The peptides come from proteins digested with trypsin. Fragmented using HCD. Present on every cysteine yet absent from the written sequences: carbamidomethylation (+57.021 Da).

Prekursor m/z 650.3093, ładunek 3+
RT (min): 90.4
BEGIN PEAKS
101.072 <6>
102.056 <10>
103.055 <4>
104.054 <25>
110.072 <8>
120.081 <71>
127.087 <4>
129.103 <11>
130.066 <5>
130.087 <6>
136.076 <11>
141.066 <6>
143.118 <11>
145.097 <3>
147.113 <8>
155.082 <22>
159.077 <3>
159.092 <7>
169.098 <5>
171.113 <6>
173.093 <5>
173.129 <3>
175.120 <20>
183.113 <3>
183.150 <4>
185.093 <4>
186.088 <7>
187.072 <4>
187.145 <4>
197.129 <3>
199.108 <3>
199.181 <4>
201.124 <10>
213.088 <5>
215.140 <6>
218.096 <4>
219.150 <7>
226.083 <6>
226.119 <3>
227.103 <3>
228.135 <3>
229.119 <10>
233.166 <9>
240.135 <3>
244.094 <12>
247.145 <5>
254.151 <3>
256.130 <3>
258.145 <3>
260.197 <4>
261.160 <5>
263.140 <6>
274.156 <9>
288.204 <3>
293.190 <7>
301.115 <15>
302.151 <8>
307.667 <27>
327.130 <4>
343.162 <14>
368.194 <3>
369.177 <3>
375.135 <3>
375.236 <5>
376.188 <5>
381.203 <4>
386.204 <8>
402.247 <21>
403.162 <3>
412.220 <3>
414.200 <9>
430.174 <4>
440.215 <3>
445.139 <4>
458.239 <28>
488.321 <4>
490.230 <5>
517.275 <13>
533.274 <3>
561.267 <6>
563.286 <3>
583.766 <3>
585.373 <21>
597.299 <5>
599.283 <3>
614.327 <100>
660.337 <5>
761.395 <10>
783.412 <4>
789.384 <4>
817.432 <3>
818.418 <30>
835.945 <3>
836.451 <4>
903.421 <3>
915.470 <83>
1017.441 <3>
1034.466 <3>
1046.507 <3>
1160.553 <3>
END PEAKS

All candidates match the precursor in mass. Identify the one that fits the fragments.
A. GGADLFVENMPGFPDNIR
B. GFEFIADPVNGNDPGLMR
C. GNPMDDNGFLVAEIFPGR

A - GGADLFVENMPGFPDNIR.

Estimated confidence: firm
What each peak is: {"immonium E": 102.056, "immonium M": 104.054, "immonium F": 120.081, "internal-PG-CO": 127.087, "internal-PG": 155.082, "internal-AD-CO": 159.077, "y1": 175.120, "internal-PD-CO": 185.093, "b3": 186.088, "internal-AD": 187.072, "internal-DL-CO": 201.124, "internal-PD": 213.088, "internal-FV-CO": 219.150, "internal-EN-H2O": 226.083, "internal-NI": 228.135, "internal-DL": 229.119, "internal-LF-CO": 233.166, "internal-EN": 244.094, "internal-FV": 247.145, "internal-LF": 261.160, "y2": 288.204, "b4": 301.115, "internal-PGF": 302.151, "y5^2": 307.667, "internal-PDN": 327.130, "internal-VEN": 343.162, "internal-ENM": 375.135, "internal-DLF": 376.188, "y6^2": 381.203, "a5": 386.204, "y3": 402.247, "b5": 414.200, "internal-PDNI": 440.215, "y8^2": 458.239, "internal-FVEN": 490.230, "y4": 517.275, "a6": 533.274, "b6": 561.267, "y5-NH3": 597.299, "y5": 614.327, "b7": 660.337, "y6": 761.395, "b8": 789.384, "y7": 818.418, "b9": 903.421, "y8": 915.470, "b10-NH3": 1017.441, "b10": 1034.466, "y9": 1046.507, "y10": 1160.553}